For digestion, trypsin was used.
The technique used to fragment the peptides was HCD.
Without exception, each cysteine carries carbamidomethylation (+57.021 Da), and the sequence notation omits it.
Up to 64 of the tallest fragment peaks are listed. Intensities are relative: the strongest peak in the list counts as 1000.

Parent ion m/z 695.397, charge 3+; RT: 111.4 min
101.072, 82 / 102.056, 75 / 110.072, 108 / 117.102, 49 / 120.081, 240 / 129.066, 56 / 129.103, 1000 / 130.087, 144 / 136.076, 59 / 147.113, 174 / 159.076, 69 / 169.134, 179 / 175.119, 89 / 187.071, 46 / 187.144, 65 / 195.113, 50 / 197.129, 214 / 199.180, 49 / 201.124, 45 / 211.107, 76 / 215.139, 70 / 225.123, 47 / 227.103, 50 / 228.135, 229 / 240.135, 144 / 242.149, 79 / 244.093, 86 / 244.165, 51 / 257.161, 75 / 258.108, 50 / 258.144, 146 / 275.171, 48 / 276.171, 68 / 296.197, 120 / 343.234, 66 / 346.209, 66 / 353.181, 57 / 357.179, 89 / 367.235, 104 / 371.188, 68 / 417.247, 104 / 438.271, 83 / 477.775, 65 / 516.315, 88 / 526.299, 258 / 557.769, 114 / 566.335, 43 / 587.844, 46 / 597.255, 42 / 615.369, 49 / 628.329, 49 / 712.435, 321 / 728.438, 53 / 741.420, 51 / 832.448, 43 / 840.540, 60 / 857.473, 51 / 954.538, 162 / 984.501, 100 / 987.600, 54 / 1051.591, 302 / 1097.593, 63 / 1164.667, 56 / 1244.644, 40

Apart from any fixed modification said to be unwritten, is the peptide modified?
The answer is no.

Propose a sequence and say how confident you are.
KELQELNELFKPVVAAQK
Probability correct: 99%

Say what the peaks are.
101.072 immonium Q; 102.056 immonium E; 120.081 immonium F; 129.103 y1-H2O; 130.087 y1-NH3; 147.113 y1; 240.135 b2-H2O; 242.149 internal VAA; 257.161 y2-H2O; 258.144 b2; 275.171 y2; 296.197 internal PVV; 343.234 a3; 346.209 y3; 357.179 internal ELN; 367.235 internal PVVA; 417.247 y4; 438.271 internal PVVAA; 516.315 y5; 615.369 y11²⁺; 628.329 b5; 712.435 y7; 741.420 b6; 840.540 y8; 857.473 y15²⁺; 984.501 b8; 987.600 y9; 1097.593 b9; 1244.644 b10

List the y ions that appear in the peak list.
y1, y2, y3, y4, y5, y7, y8, y9, y11 and y15.